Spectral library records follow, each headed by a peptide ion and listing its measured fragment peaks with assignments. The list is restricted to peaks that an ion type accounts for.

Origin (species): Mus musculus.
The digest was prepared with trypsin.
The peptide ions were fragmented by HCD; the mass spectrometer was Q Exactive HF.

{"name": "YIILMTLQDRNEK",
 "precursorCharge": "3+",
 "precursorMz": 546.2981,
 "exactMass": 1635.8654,
 "m_z": [104.0534, 129.1026, 130.0865, 136.0758, 147.1129, 187.1443, 199.1805, 215.1395, 217.1366, 227.1755, 233.0961, 245.1330, 249.1598, 277.1546, 328.1696, 346.1819, 390.2418, 451.7388, 502.2621, 558.7789, 559.2781, 567.7822, 615.3184, 624.3259, 661.3301, 672.3574, 680.8668, 737.4092, 772.3656, 789.3856, 885.4369, 902.4712, 986.4938, 1003.5190, 1116.5546, 1117.5416, 1134.5594, 1247.6486],
 "h": [6, 16, 12, 100, 18, 4, 35, 3, 7, 28, 4, 5, 92, 27, 4, 4, 3, 5, 13, 3, 4, 26, 3, 27, 7, 4, 35, 4, 7, 16, 4, 14, 5, 31, 4, 4, 23, 5],
 "label": ["immonium M", "y1-H2O+", "y1-NH3+", "immonium Y", "y1+", "TL-CO internal", "II-CO internal", "TL internal", "LM-CO internal", "II internal", "MT internal", "LM internal", "a2+", "b2+", "LMT-H2O internal", "LMT internal", "b3+", "y7++", "y8++", "y9-H2O++", "y9-H2O++ isotope", "y9++", "y10-H2O++", "y10++", "y5+", "b11-H2O++", "y11++", "y12++", "y6-NH3+", "y6+", "y7-NH3+", "y7+", "y8-NH3+", "y8+", "y9-H2O+", "y9-NH3+", "y9+", "y10+"]}
How sure: firm

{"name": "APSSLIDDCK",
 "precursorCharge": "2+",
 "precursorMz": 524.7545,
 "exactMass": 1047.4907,
 "m_z": [129.1025, 130.0866, 141.1024, 147.1129, 169.0972, 250.1221, 365.1499, 480.1716, 489.2350, 593.2585, 706.3431, 793.3799, 880.4093],
 "h": [95, 58, 46, 100, 31, 40, 11, 17, 49, 22, 16, 35, 75],
 "label": ["y1-H2O+", "y1-NH3+", "a2+", "y1+", "b2+", "y2+", "y3+", "y4+", "y9++", "y5+", "y6+", "y7+", "y8+"]}
How sure: firm

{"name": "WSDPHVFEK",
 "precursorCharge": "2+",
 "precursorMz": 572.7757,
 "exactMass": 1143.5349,
 "m_z": [102.0552, 110.0716, 120.0810, 129.1024, 130.0864, 147.1129, 159.0916, 378.7064, 564.2618, 756.4046, 958.4636],
 "h": [22, 58, 73, 71, 60, 93, 100, 15, 41, 56, 20],
 "label": ["immonium E", "immonium H", "immonium F", "y1-H2O+", "y1-NH3+", "y1+", "immonium W", "y6++", "parent-NH3++", "y6+", "y8+"]}
How sure: good